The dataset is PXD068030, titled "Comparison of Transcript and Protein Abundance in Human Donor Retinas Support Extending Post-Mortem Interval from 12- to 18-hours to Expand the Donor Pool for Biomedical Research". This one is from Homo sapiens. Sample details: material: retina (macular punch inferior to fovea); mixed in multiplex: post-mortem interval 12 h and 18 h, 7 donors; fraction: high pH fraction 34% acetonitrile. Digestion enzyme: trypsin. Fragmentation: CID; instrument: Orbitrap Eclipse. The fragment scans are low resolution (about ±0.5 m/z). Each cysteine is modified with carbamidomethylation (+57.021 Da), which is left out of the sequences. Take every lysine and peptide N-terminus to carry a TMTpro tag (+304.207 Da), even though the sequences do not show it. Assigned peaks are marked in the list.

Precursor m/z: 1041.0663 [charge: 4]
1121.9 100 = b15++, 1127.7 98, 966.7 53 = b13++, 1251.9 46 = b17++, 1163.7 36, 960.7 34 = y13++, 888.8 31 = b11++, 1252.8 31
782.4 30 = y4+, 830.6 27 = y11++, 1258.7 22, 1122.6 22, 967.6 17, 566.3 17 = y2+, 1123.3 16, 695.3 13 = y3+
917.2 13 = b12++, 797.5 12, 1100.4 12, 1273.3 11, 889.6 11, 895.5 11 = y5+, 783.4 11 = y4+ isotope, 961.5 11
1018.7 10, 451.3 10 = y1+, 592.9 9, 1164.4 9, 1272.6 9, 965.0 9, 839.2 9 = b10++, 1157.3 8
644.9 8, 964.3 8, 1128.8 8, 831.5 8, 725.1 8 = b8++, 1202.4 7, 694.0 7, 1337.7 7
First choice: DKDVGILVNNVGVFYPYPQYFTQLSEDK
Confidence: 99%
PTMs: only the fixed ones | Cleavages seen: 12 of 27 | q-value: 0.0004 | Source protein: Inactive hydroxysteroid dehydrogenase-like protein 1 (HSDL1, Q3SXM5) | Organism: Homo sapiens | Neutral mass: 4160.236 Da | Stretches of unproven order: D1-V8, F14-Y15, P16-Y17, P18-Q23